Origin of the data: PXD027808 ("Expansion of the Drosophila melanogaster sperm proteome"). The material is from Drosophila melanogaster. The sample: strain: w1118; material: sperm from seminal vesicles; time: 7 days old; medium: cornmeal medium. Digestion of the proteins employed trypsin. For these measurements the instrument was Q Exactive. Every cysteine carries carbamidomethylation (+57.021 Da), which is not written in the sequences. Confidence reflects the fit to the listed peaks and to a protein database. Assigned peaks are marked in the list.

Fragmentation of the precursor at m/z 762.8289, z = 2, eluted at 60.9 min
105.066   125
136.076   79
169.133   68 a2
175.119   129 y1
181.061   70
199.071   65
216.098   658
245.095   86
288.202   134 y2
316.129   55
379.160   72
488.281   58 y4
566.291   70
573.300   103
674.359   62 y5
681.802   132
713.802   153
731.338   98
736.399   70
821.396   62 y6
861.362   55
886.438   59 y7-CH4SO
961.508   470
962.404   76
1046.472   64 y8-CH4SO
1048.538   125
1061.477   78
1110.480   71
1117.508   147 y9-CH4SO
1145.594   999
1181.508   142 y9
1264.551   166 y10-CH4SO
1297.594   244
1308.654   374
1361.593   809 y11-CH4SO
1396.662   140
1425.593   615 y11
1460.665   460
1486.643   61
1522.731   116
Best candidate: VPM[+15.9949]ACEM[+15.9949]WAELR (confidence 90%)
Modifications: oxidation on M3 and oxidation on M7
Formula: C64H101N17O20S3
Intensity explained: 33%
Backbone bonds with an ion: 7 of 11
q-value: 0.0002
Neutral mass: 1523.643 Da
Probably co-isolated: SQYPSPQAVLYDR, charge 2, m/z 762.38; its peaks: 216.098: b2, 379.160: b3, 566.291: y4, 736.399: y6, 961.508: y8, 1048.538: y9, 1145.594: y10, 1308.654: y11